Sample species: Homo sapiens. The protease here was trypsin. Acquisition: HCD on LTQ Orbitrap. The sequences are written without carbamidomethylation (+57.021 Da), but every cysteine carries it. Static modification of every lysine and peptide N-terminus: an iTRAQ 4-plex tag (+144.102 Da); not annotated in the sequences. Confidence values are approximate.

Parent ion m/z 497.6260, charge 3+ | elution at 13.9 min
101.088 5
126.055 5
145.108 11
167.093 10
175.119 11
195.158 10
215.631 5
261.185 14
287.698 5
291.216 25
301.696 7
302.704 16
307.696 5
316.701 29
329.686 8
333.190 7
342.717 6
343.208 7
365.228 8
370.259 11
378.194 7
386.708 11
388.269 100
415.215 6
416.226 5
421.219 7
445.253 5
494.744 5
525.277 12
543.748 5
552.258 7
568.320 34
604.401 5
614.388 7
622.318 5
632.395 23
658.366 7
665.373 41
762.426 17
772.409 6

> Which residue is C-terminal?
Arginine, R.

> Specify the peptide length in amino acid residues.
11 residues in total.

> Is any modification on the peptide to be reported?
No modification to report.

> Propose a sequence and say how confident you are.
KSQPPPPQPAR
P(correct): 99%

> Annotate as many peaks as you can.
145.108 tag ion, 175.119 y1, 307.696 b3-H2O++, 316.701 b3++, 333.190 y6++, 343.208 y3, 365.228 b4++, 568.320 y5, 604.401 a3, 614.388 b3-H2O, 632.395 b3, 665.373 y6, 762.426 y7

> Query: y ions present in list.
y1, y3, y5, y6 and y7.